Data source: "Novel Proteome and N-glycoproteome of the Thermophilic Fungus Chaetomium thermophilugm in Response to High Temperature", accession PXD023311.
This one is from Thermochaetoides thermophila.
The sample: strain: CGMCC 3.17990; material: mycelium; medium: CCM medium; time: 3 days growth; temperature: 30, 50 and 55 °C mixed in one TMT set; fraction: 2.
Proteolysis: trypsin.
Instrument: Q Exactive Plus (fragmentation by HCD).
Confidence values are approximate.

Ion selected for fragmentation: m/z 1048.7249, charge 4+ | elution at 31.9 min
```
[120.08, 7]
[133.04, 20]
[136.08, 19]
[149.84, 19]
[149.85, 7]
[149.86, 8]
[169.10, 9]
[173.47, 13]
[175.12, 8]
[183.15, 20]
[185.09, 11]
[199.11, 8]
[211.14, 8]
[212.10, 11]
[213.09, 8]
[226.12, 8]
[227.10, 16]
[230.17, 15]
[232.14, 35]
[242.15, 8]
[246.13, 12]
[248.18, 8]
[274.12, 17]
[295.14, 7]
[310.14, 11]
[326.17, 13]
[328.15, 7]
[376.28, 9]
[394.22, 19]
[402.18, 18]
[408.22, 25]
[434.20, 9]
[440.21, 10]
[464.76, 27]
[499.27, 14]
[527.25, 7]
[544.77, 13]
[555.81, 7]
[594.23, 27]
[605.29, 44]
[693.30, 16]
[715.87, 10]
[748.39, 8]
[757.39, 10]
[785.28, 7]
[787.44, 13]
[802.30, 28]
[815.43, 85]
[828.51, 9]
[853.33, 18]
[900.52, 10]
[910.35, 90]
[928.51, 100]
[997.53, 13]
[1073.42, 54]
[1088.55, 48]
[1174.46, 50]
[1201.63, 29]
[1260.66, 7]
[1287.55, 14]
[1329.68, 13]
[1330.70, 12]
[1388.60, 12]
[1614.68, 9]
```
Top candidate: [TMT6plex]-TNC[Carbamidomethyl]PIIC[Carbamidomethyl]LQTTVGSPIDN[Deamidated]SC[Carbamidomethyl]DPETLTYGC[Carbamidomethyl]VC[Carbamidomethyl]SDGR selected as M+1 - 90%
Modifications: a TMT 6/10/11-plex tag on the N-terminus, carbamidomethylation on C3, carbamidomethylation on C7, deamidation on N18, carbamidomethylation on C20, carbamidomethylation on C29 and carbamidomethylation on C31; Molecular formula: C168[13C]4H277N46[15N]O64S5; Share of listed intensity explained: 73%; Bonds covered: 18 of 34; From protein: DUF7707 domain-containing protein (CTHT_0056530, G0SCA5); Species: Chaetomium thermophilum
Fragment ions: 133.04 [C(cam) immonium], 136.08 [Y immonium], 175.12 [y1], 183.15 [int PI-CO], 185.09 [int SP], 199.11 [int PE-CO], 211.14 [int PI], 213.09 [int DP], 227.10 [int PE], 230.17 [intact tag], 232.14 [y2], 242.15 [int LQ], 246.13 [int IC[Carbamidomethyl]-CO], 274.12 [int IC[Carbamidomethyl]], 310.14 [int PET-H2O], 326.17 [int PID], 328.15 [int PET], 402.18 [int C[Carbamidomethyl]LQ], 434.20 [y4], 594.23 [y5], 605.29 [b3], 693.30 [y6], 787.44 [a5], 815.43 [b5], 853.33 [y7], 900.52 [a6], 910.35 [y8], 928.51 [b6], 1073.42 [y9], 1088.55 [b7], 1174.46 [y10], 1201.63 [b8], 1287.55 [y11], 1329.68 [b9], 1388.60 [y12], 1614.68 [y14]